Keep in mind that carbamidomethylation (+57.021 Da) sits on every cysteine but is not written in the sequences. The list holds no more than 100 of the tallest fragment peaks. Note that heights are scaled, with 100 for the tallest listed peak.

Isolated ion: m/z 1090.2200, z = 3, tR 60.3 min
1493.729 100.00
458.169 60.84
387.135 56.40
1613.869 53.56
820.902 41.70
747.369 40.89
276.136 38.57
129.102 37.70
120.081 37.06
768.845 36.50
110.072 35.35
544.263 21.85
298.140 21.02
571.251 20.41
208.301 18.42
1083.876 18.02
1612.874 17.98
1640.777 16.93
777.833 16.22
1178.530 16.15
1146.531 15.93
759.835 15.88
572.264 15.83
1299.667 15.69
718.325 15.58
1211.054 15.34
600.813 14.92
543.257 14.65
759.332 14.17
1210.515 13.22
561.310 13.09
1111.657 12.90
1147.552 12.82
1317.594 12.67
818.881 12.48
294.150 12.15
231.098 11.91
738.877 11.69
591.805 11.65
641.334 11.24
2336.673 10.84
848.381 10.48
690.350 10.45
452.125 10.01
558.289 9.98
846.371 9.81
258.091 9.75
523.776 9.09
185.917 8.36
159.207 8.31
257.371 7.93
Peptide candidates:
1. KLTAGEACAQGLVTEVFPDSTFQKEVWTR, probability 0.90
Calculated monoisotopic mass: 3267.6234 Da
Mass error: +4.5 ppm
Matched intensity: 31%
Source protein: Enoyl-CoA delta isomerase 2 (ECI2, O75521)
Position in protein: 305-333
Order not fixed by the main ion series: K1-G11, T14-V16, P18-D19, S20-K24, V26-R29
Peak identities: [(120.081, "F immonium"), (544.263, "b11++"), (561.310, "y4+"), (591.805, "b12-H2O++"), (600.813, "b12++"), (641.334, "y10++"), (690.350, "y5+"), (747.369, "y12++"), (820.902, "y13++"), (1299.667, "b13+"), (1493.729, "y12+"), (1640.777, "y13+")]

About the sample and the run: The origin of the sample is Homo sapiens. The sample: run type: fraction series; material: kidney cortex biopsy, pooled; fraction: gel slice 15. Protease for the digest: trypsin. Instrument = Q Exactive HF.